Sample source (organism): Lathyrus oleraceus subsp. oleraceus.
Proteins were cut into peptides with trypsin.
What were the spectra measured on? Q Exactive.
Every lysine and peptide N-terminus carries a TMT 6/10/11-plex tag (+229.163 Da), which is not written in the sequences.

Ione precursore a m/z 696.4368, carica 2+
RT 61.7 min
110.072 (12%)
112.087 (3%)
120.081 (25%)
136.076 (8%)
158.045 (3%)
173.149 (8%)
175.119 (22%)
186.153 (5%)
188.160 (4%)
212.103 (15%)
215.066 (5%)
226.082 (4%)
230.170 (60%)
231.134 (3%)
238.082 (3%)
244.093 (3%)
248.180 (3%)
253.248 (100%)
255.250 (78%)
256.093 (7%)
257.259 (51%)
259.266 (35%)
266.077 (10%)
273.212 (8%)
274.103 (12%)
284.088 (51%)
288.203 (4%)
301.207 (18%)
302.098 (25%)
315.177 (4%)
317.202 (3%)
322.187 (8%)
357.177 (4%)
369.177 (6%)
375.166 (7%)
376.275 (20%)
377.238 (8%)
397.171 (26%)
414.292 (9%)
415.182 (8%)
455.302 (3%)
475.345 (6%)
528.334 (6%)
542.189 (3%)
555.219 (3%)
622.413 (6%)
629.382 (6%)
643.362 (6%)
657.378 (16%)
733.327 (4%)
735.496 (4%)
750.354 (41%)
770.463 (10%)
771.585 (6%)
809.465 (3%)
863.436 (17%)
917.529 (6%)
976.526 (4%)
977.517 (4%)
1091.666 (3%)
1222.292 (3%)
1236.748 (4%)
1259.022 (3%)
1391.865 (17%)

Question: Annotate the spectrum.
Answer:
376.275  y1
475.345  y2
622.413  y3
735.496  y4
1091.666  y7
301.207  b1
414.292  b2
528.334  b3
657.378  b4
770.463  b5
917.529  b6
273.212  a1
629.382  a4
1391.865  parent
120.081  imm. F
230.170  cleaved tag

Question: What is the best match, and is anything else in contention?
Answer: AINELFVK - 99%

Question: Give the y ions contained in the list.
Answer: y1, y2, y3, y4 and y7.